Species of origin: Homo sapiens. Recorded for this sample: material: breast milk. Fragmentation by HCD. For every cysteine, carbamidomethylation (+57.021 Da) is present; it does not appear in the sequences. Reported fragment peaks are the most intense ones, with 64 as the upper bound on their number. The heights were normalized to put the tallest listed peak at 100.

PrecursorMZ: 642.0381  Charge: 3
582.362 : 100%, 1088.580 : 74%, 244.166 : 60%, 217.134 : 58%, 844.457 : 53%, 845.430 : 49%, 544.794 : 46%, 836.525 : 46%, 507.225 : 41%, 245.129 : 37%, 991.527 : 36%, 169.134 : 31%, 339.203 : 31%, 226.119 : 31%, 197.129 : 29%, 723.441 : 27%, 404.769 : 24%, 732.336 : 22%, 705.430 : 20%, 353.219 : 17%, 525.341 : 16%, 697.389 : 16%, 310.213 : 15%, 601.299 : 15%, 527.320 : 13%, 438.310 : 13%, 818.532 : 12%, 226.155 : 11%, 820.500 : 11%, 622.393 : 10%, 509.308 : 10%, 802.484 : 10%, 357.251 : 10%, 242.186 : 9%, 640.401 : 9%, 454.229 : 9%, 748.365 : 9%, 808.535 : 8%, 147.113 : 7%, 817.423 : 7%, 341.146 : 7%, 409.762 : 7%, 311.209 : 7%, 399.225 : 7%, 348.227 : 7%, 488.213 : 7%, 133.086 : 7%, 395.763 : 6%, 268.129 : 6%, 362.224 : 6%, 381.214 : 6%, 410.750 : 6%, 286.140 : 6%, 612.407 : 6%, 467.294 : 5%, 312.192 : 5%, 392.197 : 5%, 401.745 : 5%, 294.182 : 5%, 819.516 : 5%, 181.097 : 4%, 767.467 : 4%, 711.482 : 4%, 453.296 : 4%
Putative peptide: PVLKSPTIPFFDPQIPK
How sure: confident, 99%
Chemical formula: C94H146N20O23
Error: +2.9 ppm
Matched intensity: 80%
From protein: Beta-casein (CSN2, P05814)
Location: 116-132
Protein's organism: Homo sapiens
Neutral mass: 1923.092 Da
Residues the ladder does not order: P1-V2, P13-Q14
Annotated peaks: y1 +K = 147.11, y2 +P = 244.17, y3 +I = 357.25, y5 +PQ = 582.36, y6 +D = 697.39, y7 +F = 844.46, y8 +F = 991.53, y9 +P = 1088.58, y9²⁺ = 544.79, b2 +PV = 197.13, b3 +L = 310.21, b4 +K = 438.31, b5 +S = 525.34, b6 +P = 622.39, b7 +T = 723.44, b7²⁺ = 362.22, b8 +I = 836.53, b9²⁺ +P = 467.29, y2-H2O = 226.16, b7-H2O = 705.43, b7-H2O²⁺ = 353.22, b8-H2O²⁺ = 409.76, a2 = 169.13, a8 = 808.54, internal PF-CO = 217.13, internal PQ = 226.12, internal LK = 242.19, internal PF = 245.13, internal SPT-H2O = 268.13, internal SPT = 286.14, internal PTI-H2O = 294.18, internal PTI = 312.19, internal PQI = 339.20, internal DPQ = 341.15, internal PFF = 392.20, internal SPTI = 399.23, internal DPQI = 454.23, internal FDPQ = 488.21, internal PFFD = 507.23, internal PFFDPQ = 732.34